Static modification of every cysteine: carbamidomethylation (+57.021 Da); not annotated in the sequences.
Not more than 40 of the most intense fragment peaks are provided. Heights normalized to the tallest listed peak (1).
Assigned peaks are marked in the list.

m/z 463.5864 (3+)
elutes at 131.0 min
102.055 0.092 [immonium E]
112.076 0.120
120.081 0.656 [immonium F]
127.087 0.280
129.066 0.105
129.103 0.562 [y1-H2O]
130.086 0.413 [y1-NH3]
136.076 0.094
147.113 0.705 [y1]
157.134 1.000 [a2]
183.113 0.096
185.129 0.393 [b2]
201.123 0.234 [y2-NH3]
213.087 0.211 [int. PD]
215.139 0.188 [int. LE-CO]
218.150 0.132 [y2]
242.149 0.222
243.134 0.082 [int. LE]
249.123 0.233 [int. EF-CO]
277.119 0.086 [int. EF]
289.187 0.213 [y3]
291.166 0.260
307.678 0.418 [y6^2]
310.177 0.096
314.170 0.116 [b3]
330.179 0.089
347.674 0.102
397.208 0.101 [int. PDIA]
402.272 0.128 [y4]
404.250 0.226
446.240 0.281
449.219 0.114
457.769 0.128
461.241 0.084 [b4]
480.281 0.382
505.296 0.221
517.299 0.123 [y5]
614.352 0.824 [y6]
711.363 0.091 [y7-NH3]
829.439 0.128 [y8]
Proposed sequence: ALEFVTNPDIAAK, probability 0.99
PTMs: none; Molecular formula: C63H101N15O20; Calculated mass: 1387.7347 Da; Precursor mass error: +1.9 ppm; Cleavages seen: 10 of 12; Taxon: Homo sapiens; Measured neutral mass: 1387.737 Da; Order taken from the database: A1-L2, T6-N7

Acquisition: The sample analysed here came from Homo sapiens. Sample conditions: material: colorectal tissue, microdissected cells (FFPE); clinical group: adenoma. The enzyme used for digestion was trypsin. MS/MS fragmentation: HCD.